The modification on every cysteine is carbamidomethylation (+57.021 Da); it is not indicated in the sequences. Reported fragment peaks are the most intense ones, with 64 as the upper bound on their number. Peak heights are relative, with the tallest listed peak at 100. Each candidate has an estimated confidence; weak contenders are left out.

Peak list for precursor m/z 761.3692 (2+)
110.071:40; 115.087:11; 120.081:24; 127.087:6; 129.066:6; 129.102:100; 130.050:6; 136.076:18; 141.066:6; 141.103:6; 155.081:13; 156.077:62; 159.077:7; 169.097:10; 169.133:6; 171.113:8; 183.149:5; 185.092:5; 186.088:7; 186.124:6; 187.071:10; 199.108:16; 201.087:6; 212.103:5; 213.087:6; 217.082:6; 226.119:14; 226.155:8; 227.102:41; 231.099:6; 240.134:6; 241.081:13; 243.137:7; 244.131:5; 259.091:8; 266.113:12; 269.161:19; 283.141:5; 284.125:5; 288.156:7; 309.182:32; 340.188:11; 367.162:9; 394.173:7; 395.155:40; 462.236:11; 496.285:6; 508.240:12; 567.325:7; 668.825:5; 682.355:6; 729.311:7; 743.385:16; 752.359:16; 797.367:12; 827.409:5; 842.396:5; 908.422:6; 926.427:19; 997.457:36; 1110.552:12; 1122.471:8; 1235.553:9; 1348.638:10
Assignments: {"110.071": "imm H", "127.087": "int(GP-CO)", "155.081": "int(GP)", "156.077": "y1", "159.077": "int(DA-CO)", "186.088": "b2", "187.071": "int(DA)", "199.108": "int(PE-CO)", "201.087": "int(AE)", "227.102": "int(PE)", "243.137": "int(EL)", "266.113": "b3-NH3", "269.161": "y2", "283.141": "b3", "284.125": "int(GPE)", "340.188": "int(PEL)", "394.173": "b4-H2O", "395.155": "b4-NH3", "496.285": "y4", "508.240": "b5-NH3", "567.325": "y5", "668.825": "y12++", "682.355": "y6", "752.359": "p-H2O++", "908.422": "y8-H2O", "926.427": "y8", "997.457": "y9", "1110.552": "y10", "1122.471": "b11-H2O", "1235.553": "b12-H2O", "1348.638": "b13-H2O"}
First choice: QGPELAEDDANLLH - 0.90
Mods: none | Error: +8.6 ppm | Intensity explained: 54% | Bond coverage: 10 of 13 | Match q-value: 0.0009 | Protein match: Actin-binding protein WASF1 (WASF1, Q92558)

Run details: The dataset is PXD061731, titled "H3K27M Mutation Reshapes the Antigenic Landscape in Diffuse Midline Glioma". The material is from Homo sapiens. No digest: the peptides were measured without adding a protease. Setup: Orbitrap Exploris 480, HCD.